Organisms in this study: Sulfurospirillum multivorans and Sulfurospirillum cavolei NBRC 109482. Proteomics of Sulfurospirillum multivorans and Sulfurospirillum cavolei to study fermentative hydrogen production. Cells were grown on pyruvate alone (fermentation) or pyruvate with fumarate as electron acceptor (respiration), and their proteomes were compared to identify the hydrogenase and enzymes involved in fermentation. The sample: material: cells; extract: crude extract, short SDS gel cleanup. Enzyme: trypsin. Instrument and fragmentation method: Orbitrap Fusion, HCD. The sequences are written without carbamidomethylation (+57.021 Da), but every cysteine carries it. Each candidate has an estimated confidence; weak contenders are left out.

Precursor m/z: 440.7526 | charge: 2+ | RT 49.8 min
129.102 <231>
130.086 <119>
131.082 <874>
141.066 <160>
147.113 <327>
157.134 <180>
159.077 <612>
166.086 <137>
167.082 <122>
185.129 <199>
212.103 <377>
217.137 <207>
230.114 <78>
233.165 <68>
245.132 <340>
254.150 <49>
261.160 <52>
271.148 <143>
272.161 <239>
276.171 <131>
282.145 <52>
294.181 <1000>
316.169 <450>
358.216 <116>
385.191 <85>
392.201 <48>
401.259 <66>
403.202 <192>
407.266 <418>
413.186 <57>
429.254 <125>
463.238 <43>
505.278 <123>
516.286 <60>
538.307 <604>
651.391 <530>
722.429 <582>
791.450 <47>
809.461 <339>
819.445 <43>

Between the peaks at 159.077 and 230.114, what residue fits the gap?
The spacing of 71.037 matches alanine (A), whose residue mass is 71.037.

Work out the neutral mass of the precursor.
Multiplying (m/z − 1.00728) by 2 gives a neutral mass of 879.491 Da.

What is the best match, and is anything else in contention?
{"ASALMIFK": "near certain"}

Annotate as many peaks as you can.
129.10 y1-H2O+; 130.09 y1-NH3+; 131.08 a2+; 141.07 b2-H2O+; 147.11 y1+; 157.13 internal AL-CO; 159.08 b2+; 185.13 internal AL; 212.10 b3-H2O+; 217.14 internal LM-CO; 230.11 b3+; 233.17 internal IF-CO; 245.13 internal LM; 254.15 internal SAL-H2O; 261.16 internal IF; 272.16 internal SAL; 276.17 y2-H2O+; 294.18 y2+; 316.17 internal ALM; 358.22 internal LMI; 392.20 internal MIF; 403.20 internal SALM; 407.27 y3+; 429.25 internal ALMI; 538.31 y4+; 651.39 y5+; 722.43 y6+; 791.45 y7-H2O+; 809.46 y7+

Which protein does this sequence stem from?
D-lactate dehydrogenase (cytochrome) (SMUL_0787, A0AA86DYV9, Sulfurospirillum multivorans), residues 273 to 280.

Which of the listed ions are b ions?
b2 and b3.

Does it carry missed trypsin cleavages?
It has none.